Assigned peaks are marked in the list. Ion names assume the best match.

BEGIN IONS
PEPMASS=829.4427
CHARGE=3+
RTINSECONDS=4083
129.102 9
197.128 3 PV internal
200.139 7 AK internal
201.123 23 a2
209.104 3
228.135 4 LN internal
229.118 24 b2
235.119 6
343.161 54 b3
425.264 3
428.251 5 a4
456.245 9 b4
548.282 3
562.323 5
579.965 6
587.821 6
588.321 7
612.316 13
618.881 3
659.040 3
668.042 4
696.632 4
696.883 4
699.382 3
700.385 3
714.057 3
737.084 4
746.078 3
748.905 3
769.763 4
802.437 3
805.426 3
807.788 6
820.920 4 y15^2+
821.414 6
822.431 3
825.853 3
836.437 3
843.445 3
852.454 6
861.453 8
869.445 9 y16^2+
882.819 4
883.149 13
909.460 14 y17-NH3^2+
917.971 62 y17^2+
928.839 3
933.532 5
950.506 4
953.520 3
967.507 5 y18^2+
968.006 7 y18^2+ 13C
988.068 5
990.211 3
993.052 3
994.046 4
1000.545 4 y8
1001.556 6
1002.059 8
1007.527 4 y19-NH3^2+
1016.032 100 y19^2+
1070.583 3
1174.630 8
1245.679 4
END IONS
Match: DLNIPVPPPASAANEPNAKRQRM
Confidence: 90%
Error: +8.2 ppm
Explained intensity: 60%
Backbone bonds with an ion: 8 of 22
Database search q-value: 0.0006
From protein: Proteasome activator complex subunit 3 isoform X1 (LOC113498463, A0A7E5W0X8)
Protein positions: 60-82
Species: Trichoplusia ni
Order not shown by the fragments: D1-L2, P9-E15, P16-M23

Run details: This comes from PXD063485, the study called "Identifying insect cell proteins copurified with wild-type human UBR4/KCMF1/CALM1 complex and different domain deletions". organism=Trichoplusia ni. Peptides were produced with Asp-N as the protease. Acquisition: HCD on Orbitrap Exploris 480.